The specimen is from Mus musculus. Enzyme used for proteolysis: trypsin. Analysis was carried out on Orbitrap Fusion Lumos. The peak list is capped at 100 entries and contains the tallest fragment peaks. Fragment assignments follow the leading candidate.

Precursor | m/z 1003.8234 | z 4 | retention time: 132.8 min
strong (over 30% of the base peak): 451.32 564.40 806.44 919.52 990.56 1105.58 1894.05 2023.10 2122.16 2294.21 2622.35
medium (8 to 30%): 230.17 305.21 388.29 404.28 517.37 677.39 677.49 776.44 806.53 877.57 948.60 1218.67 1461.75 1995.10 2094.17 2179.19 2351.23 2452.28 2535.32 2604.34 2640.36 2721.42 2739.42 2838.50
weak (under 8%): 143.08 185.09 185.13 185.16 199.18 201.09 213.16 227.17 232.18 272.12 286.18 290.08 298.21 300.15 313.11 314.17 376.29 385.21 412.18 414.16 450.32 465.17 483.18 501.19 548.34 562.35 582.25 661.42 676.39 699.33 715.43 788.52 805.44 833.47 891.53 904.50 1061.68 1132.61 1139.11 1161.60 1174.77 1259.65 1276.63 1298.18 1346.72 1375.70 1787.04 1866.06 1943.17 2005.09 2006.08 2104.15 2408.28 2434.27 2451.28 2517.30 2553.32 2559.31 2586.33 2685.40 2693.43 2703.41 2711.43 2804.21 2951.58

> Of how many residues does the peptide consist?
29 amino acid residues.

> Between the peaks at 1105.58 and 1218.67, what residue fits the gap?
The two peaks differ by 113.09; this matches leucine or isoleucine (L/I), residue mass 113.08.

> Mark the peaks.
- y1 +K[+304.2071], 451.32
- y2 +L, 564.40
- y3 +L, 677.49
- y4 +E, 806.53
- y5 +A, 877.57
- y6 +A, 948.60
- y7 +I, 1061.68
- y8 +I, 1174.77
- b1 +[+304.2071]-V, 404.28
- b2 +L, 517.37
- b3 +C[+57.0215], 677.39
- b4 +E, 806.44
- b5 +L, 919.52
- b6 +A, 990.56
- b7 +D, 1105.58
- b8 +L, 1218.67
- b9 +Q, 1346.72
- b10 +D, 1461.75
- b11 +K[+304.2071], 1894.05
- b12 +E, 2023.10
- b13 +V, 2122.16
- b14 +G, 2179.19
- b15 +D, 2294.21
- b16 +G, 2351.23
- b17 +T, 2452.28
- b18 +T, 2553.32
- b19 +S, 2640.36
- b20 +V, 2739.42
- b21 +V, 2838.50
- b22 +I, 2951.58
- y4-H2O, 788.52
- b12-H2O, 2005.09
- b12-NH3, 2006.08
- b13-H2O, 2104.15
- b15-NH3++, 1139.11
- b17-H2O, 2434.27
- b18-H2O, 2535.32
- b19-H2O, 2622.35
- b20-H2O, 2721.42
- a1, 376.29
- a5, 891.53
- a11, 1866.06
- a12, 1995.10
- a13, 2094.17
- a20, 2711.43
- AA internal, 143.08
- LA internal, 185.13
- VI-CO internal, 185.16
- II-CO internal, 199.18
- AE internal, 201.09
- VI internal, 213.16
- II internal, 227.17
- VGD internal, 272.12
- SVV internal, 286.18
- C[+57.0215]E internal, 290.08
- IIA internal, 298.21
- LAD internal, 300.15
- ELA internal, 314.17
- IAAE internal, 385.21
- DK[+304.2071] internal, 548.34
- K[+304.2071]E internal, 562.35
- K[+304.2071]EV internal, 661.42
- QDK[+304.2071] internal, 676.39
- DK[+304.2071]EV internal, 776.44
- QDK[+304.2071]E internal, 805.44
- cleaved tag, 305.21

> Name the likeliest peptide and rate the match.
[+304.2071]-VLC[+57.0215]ELADLQDK[+304.2071]EVGDGTTSVVIIAAELLK[+304.2071] (very high, 99%)